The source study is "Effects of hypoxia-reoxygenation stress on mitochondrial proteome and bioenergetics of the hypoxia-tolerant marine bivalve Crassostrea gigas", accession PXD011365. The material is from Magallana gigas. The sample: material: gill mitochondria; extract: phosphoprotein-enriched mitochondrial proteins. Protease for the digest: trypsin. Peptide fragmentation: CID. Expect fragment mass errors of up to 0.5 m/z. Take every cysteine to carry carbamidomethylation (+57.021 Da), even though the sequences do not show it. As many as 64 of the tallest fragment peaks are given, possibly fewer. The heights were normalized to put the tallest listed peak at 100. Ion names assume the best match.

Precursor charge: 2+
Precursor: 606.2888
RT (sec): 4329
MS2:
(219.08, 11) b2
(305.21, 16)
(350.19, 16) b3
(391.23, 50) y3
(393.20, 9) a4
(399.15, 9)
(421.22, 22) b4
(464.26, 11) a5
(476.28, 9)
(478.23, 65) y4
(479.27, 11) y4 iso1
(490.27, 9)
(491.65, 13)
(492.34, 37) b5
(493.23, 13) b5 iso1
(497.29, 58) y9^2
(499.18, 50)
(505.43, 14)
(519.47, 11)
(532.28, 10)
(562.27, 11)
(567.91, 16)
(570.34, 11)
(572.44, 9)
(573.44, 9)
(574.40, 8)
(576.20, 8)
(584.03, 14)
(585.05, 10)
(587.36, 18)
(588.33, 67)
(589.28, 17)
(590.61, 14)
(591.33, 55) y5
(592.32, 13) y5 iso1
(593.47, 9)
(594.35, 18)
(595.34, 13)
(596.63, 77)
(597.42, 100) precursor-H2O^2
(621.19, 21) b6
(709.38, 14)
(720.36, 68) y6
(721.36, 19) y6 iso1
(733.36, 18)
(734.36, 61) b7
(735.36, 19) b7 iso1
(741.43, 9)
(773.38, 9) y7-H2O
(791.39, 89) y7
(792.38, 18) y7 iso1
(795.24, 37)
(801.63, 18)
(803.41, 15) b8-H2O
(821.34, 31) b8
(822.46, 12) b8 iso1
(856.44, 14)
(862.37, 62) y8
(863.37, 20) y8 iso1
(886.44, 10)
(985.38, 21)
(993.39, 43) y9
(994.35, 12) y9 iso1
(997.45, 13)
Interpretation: FAMAAELSSER
Certainty: almost certain, 99%
Could also be: none found
Modifications: none
Calculated monoisotopic mass: 1210.5652 Da
Error: -1.8 ppm
Intensity explained: 61%
Backbone bonds with an ion: 7 of 10
Protein match: Glycerol-3-phosphate dehydrogenase (A0A8W8L148)
Observed mass: 1210.563 Da
Order not shown by the fragments: F1-A2, S9-R11